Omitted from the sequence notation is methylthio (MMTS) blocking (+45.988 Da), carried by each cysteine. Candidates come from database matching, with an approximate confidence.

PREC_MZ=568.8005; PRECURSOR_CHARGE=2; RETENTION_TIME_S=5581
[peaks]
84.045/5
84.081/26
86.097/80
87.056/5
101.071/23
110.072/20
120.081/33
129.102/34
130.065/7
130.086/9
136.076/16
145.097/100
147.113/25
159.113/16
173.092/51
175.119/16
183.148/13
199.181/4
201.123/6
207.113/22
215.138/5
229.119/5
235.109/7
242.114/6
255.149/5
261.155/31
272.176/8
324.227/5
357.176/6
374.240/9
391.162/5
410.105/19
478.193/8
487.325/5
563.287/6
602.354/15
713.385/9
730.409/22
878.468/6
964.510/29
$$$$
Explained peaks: 84.045 [Imm-Q-NH3], 84.081 [Imm-K-NH3], 86.097 [Imm-L/I], 87.056 [Imm-N], 101.071 [Imm-Q], 120.081 [Imm-F], 129.102 [y(1)-H2O], 130.086 [y(1)-NH3], 145.097 [a(2)], 147.113 [y(1)], 173.092 [b(2)], 201.123 [int. DI-CO], 207.113 [int. SF-CO], 229.119 [int. DI], 235.109 [int. SF], 242.114 [b(3)-H2O], 261.155 [y(2)], 357.176 [int. QDI], 374.240 [y(3)], 391.162 [int. FQD], 478.193 [int. SFQD], 487.325 [y(4)], 602.354 [y(5)], 713.385 [y(6)-NH3], 730.409 [y(6)], 964.510 [y(8)]
First choice: TASFQDIINK
Confidence: 99%
Mods: none
Elemental formula: C50H81N13O17
Calculated mass: 1135.5873 Da
Share of listed intensity explained: 80%
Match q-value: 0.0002
Protein: Transcription factor tau 95 kDa subunit (TFC1, P32367)
Position in protein: 615-624
Protein's organism: Saccharomyces cerevisiae
Observed mass: 1135.586 Da

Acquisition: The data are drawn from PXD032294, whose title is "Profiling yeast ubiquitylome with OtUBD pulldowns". The origin of the sample is Saccharomyces cerevisiae. Sample details: material: whole cell lysate, affinity pulldown eluate; medium: YPD; time: mid-exponential phase. The peptides come from proteins digested with trypsin. Run on Q Exactive.